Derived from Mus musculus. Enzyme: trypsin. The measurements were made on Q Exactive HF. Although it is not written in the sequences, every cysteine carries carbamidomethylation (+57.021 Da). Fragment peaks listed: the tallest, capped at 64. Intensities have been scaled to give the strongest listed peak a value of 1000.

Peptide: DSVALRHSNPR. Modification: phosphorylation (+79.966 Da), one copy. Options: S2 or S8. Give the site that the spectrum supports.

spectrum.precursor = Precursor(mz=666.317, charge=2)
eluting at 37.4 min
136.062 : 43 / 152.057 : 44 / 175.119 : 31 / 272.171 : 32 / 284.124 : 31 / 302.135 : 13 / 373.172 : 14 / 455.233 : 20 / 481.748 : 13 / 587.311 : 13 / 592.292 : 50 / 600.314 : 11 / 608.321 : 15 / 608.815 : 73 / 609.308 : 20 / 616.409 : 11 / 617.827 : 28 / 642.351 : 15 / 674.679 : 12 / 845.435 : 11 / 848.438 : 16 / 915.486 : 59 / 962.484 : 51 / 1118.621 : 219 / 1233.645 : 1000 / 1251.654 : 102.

The peptide is DSVALRHS(ph)NPR; the site is S8. Checked against b3 at 302.135, b4 at 373.172 and b6 at 642.351: S8 fits, no fit for S2.

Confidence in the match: near certain
Assignments:
| m/z | ion |
|---|---|
| 1118.621 | y10-H3PO4 |
| 962.484 | b9-H3PO4 |
| 592.292 | y5-H3PO4 |
| 272.171 | y2 |
| 284.124 | b3-H2O |
| 175.119 | y1 |
| 455.233 | y4-H3PO4 |
| 848.438 | b8-H3PO4 |
| 642.351 | b6 |
| 373.172 | b4 |
| 302.135 | b3 |
| 481.748 | b9-H3PO4^2 |